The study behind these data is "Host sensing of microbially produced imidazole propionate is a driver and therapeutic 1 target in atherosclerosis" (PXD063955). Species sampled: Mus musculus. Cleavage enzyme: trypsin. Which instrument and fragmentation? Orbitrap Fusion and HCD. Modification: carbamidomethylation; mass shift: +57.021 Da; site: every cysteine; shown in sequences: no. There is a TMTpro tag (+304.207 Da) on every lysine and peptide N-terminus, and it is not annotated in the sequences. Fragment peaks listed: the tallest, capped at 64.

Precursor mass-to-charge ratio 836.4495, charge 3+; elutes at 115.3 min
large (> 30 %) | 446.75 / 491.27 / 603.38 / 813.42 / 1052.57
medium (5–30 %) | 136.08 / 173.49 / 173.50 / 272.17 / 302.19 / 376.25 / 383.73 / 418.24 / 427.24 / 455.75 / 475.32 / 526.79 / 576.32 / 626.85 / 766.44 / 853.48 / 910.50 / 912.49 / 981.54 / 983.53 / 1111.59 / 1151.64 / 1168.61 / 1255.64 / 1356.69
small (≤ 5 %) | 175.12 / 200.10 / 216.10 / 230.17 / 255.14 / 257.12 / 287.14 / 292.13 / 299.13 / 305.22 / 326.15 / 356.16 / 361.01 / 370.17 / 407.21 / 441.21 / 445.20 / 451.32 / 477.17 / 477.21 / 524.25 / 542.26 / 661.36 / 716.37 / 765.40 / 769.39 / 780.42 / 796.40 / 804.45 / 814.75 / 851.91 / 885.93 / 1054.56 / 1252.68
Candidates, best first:
  AVQYSGAAVTSGGAAVPSGGAATPR (probable, 90%)
PTMs: only the fixed ones
Formula: C101[13C]7H176N30[15N]2O36
Calculated monoisotopic mass: 2506.3101 Da
Bond coverage: 19 of 24
Species: Mus musculus
Observed mass: 2506.327 Da
Assigned peaks: 136.08 = imm Y | 175.12 = y1 | 200.10 = int GAA | 216.10 = int SGA | 255.14 = y2-NH3 | 257.12 = int GGAA | 272.17 = y2 | 287.14 = int SGAA | 292.13 = int QY | 299.13 = int PSGG | 305.22 = intact tag | 370.17 = int PSGGA | 376.25 = b1 | 407.21 = y9²⁺ | 441.21 = int PSGGAA | 475.32 = b2 | 603.38 = b3 | 716.37 = y8 | 766.44 = b4 | 796.40 = y9-NH3 | 813.42 = y9 | 853.48 = b5 | 910.50 = b6 | 912.49 = y10 | 981.54 = b7 | 983.53 = y11 | 1052.57 = b8 | 1054.56 = y12 | 1111.59 = y13 | 1151.64 = b9 | 1168.61 = y14 | 1252.68 = b10 | 1255.64 = y15 | 1356.69 = y16